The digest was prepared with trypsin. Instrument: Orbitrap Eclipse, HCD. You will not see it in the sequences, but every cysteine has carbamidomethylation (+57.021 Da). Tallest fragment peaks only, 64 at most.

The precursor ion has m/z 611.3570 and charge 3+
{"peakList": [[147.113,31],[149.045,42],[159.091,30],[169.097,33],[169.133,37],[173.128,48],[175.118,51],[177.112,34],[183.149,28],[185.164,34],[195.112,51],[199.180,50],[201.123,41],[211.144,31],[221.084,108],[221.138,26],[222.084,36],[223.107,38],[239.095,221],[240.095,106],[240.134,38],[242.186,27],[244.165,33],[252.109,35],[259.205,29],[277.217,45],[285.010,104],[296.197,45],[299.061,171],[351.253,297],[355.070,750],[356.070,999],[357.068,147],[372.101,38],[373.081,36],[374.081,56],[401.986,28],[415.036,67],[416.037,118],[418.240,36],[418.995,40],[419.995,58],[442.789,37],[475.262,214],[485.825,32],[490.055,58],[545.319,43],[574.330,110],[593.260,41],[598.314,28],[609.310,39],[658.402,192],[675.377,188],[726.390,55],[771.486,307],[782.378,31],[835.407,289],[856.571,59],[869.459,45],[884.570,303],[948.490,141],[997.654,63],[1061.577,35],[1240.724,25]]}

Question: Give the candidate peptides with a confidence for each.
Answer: RGLFALLLLCTVGTAAR [99%]

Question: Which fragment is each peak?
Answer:
mz,ion
771.486,b7
884.570,b8
835.407,y8
475.262,y5
658.402,b6
675.377,y7
948.490,y9
574.330,y6
997.654,b9
856.571,a8
175.118,y1
545.319,b5
442.789,b8 2+
418.240,y4
1061.577,y10
1240.724,b11-H2O